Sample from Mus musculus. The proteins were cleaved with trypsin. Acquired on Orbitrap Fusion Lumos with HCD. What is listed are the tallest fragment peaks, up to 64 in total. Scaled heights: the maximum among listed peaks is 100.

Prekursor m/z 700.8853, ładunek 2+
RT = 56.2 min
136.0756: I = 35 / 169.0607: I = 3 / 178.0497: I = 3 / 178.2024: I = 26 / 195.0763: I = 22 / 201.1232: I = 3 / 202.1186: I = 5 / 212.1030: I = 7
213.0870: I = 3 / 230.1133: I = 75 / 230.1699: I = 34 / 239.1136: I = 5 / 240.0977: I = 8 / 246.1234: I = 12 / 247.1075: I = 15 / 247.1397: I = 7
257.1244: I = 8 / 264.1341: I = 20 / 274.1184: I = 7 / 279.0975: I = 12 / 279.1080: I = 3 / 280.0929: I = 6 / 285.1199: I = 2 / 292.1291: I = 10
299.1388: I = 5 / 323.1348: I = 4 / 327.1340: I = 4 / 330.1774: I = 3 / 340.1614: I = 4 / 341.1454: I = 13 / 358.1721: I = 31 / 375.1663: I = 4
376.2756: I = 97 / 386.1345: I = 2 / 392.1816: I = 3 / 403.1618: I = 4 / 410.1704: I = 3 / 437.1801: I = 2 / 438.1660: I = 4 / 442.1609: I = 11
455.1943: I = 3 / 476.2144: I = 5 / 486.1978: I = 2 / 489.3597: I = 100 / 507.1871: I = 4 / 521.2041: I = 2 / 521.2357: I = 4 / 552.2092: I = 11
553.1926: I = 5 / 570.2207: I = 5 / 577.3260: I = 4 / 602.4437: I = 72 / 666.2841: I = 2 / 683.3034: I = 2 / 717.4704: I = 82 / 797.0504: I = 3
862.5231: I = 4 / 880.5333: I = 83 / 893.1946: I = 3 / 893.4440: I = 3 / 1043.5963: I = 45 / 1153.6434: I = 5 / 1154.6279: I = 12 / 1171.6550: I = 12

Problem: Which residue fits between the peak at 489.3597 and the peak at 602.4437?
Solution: For a gap of 113.0840, the match is leucine or isoleucine (L/I), with residue mass 113.0841.

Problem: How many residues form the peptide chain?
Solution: 9 residues long.

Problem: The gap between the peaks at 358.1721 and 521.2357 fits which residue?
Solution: Observed difference: 163.0636. Matching residue: tyrosine (Y). Residue mass: 163.0633.

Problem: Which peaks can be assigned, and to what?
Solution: 489.3597 y2 | 376.2756 y1 | 880.5333 y5 | 717.4704 y4 | 230.1133 b2 | 602.4437 y3 | 1043.5963 y6 | 136.0756 immonium Y | 230.1699 tag ion | 358.1721 b3 | 264.1341 internal-QY-CO | 341.1454 b3-NH3 | 279.0975 internal-YD | 1171.6550 y7 | 1154.6279 y7-NH3 | 442.1609 internal-YYD | 292.1291 internal-QY | 257.1244 internal-QQ | 212.1030 b2-H2O | 1153.6434 y7-H2O | 570.2207 internal-QYYD | 299.1388 internal-YY-CO | 202.1186 a2 | 521.2357 b4 | 340.1614 b3-H2O | 862.5231 y5-H2O | 327.1340 internal-YY | 577.3260 y7-H2O 2+ | 392.1816 internal-YDI | 213.0870 b2-NH3 | 330.1774 a3 | 455.1943 internal-QYY | 666.2841 b5-H2O

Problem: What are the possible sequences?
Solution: TQQYYDILK[TMT6plex]
Confidence: secure, 99%